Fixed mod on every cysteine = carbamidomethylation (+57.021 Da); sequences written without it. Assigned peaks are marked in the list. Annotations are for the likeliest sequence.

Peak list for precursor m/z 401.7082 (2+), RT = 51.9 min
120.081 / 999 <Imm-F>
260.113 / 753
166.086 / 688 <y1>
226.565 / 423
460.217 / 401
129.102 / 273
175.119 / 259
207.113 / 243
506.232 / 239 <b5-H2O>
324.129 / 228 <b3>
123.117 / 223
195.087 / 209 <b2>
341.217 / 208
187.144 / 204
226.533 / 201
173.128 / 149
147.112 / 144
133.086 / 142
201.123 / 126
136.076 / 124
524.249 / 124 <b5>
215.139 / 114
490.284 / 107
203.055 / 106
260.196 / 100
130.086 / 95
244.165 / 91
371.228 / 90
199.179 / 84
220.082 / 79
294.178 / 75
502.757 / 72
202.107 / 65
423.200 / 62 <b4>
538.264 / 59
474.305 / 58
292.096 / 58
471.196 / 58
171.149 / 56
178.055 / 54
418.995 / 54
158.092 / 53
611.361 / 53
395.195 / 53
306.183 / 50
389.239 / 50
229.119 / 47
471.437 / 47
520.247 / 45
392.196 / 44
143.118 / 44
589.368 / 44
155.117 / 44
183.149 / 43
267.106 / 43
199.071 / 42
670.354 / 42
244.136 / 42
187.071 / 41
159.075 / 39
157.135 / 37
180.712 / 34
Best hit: GHEVTIF - 95%
PTMs: none
Chemical formula: C37H55N9O11
Theoretical neutral mass: 801.4021 Da
Mass error: -0.3 ppm
Share of listed intensity explained: 29%
Backbone bonds with an ion: 5 of 6
Protein's organism: Fervidobacterium pennivorans
Neutral mass: 801.402 Da
Residues whose order the peaks leave open: G1-H2

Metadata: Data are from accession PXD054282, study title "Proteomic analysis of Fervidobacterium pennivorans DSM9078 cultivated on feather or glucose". The origin of the sample is Fervidobacterium pennivorans DSM 9078. Sample details: strain: DSM 9078; genome: CP003260. Proteolysis was carried out with trypsin. Instrument for these spectra: Orbitrap Exploris 480.